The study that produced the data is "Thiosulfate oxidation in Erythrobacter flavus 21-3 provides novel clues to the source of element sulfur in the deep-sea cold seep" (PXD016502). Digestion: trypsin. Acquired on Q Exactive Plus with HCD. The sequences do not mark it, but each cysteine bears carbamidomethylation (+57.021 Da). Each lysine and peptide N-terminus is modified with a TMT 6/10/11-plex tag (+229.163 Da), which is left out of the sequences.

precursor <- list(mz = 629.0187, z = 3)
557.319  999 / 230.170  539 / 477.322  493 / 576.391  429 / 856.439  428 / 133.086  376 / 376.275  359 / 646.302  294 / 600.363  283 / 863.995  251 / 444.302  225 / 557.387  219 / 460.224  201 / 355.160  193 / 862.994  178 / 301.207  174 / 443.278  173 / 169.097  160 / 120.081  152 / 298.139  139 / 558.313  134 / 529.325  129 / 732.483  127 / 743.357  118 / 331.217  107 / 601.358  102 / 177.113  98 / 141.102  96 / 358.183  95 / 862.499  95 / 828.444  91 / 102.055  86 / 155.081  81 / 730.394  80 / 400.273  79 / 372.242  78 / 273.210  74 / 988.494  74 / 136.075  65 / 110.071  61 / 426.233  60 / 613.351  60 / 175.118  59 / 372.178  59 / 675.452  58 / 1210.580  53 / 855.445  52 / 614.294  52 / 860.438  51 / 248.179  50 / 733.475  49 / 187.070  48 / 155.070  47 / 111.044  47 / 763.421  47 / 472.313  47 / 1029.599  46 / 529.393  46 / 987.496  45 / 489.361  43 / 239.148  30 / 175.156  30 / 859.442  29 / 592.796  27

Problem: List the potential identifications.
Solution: DDWPLPAEGVVTK (high)

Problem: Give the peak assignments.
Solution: 102.055 [immonium E] | 230.170 [tag ion] | 298.139 [PAE internal] | 355.160 [PAEG internal] | 376.275 [y1] | 460.224 [b2] | 477.322 [y2] | 576.391 [y3] | 646.302 [b3] | 732.483 [y5] | 743.357 [b4] | 828.444 [a5] | 856.439 [b5]

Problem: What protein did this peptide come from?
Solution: OsmC family protein (D0Y83_10645, A0A5P6NCC9), residues 257 to 269.

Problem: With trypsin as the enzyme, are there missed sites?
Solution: None.